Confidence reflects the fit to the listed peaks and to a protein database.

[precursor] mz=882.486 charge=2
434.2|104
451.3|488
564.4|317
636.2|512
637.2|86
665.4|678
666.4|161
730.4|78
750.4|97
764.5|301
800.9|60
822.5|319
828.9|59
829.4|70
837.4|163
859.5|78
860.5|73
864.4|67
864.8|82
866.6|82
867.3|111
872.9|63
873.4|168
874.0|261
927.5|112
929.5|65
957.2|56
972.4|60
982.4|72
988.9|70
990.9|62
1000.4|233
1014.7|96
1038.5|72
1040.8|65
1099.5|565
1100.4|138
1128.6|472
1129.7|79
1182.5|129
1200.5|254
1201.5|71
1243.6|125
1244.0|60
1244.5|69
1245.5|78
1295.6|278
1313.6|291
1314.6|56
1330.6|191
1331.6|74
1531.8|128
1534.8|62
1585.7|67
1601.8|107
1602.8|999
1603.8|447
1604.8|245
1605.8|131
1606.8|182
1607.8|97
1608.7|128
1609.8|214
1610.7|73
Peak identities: 451.3 y1, 564.4 y2, 665.4 y3, 764.5 y4, 927.5 y5, 1014.7 y6, 1128.6 y7, 1243.6 y8, 1330.6 y9, 434.2 b1, 636.2 b3, 750.4 b4, 837.4 b5, 1000.4 b6, 1099.5 b7, 1200.5 b8, 1313.6 b9, 982.4 b6-H2O, 1182.5 b8-H2O, 1295.6 b9-H2O, 972.4 a6, 873.4 precursor-H2O 2+, 637.2 b3 M+1, 666.4 y3 M+1, 1100.4 b7 M+1, 1129.7 y7 M+1, 1201.5 b8 M+1, 1314.6 b9 M+1, 1331.6 y9 M+1
Proposed peptide: [TMTpro]-ESDNSYVTLK[TMTpro] (very strong, 99%)
Modified residues: a TMTpro tag on the N-terminus and a TMTpro tag on K10
Elemental formula: C65[13C]14H128N14[15N]4O26
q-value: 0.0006
Protein match: Pentraxin family member (CRP, F7DHQ1)
Position in protein: 32-41
Species: Macaca mulatta
Neutral mass: 1762.957 Da
Residues whose order the peaks leave open: none

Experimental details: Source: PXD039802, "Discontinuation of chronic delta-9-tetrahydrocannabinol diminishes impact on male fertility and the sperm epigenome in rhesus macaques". Organism of origin: Macaca mulatta. Recorded for this sample: run type: fraction series; material: seminal fluid; mixed conditions: pre-THC, moderate THC, heavy THC and post-discontinuation samples plus pooled reference. The digestion used trypsin. The data come from Orbitrap Fusion. Fragment tolerance: 0.5 m/z.